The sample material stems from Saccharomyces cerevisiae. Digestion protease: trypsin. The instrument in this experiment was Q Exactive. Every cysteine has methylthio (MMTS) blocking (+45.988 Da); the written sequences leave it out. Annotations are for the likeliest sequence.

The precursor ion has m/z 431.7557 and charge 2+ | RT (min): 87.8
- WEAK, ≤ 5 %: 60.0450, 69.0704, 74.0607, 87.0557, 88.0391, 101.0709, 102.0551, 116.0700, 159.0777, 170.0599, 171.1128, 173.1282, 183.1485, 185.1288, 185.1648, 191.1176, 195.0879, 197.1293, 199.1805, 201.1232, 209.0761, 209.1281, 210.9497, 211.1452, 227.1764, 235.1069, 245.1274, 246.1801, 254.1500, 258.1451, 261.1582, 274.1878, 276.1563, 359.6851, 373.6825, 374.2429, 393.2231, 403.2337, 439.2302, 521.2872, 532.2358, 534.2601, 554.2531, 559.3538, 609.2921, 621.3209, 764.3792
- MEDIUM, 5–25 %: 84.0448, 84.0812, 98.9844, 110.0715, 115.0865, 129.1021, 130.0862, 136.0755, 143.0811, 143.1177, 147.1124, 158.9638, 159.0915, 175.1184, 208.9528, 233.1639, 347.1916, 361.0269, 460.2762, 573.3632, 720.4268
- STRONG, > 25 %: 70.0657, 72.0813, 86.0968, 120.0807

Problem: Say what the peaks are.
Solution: y1 = 147.1124 | y2 = 276.1563 | y3 = 347.1916 | y4 = 460.2762 | y5 = 573.3632 | y6 = 720.4268 | b2 = 143.0811 | b4 = 403.2337 | y1-H2O = 129.1021 | y1-NH3 = 130.0862 | y2-H2O = 258.1451 | a2 = 115.0865 | int. LA = 185.1288 | int. LL-CO = 199.1805 | int. LL = 227.1764 | int. FL-CO = 233.1639 | int. FL = 261.1582 | int. FLL = 374.2429 | imm E-H2O = 84.0448 | imm K-NH3 = 84.0812 | imm L/I = 86.0968 | imm E = 102.0551 | imm F = 120.0807

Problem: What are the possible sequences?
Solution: AAFLLAEK
Estimated probability: 0.99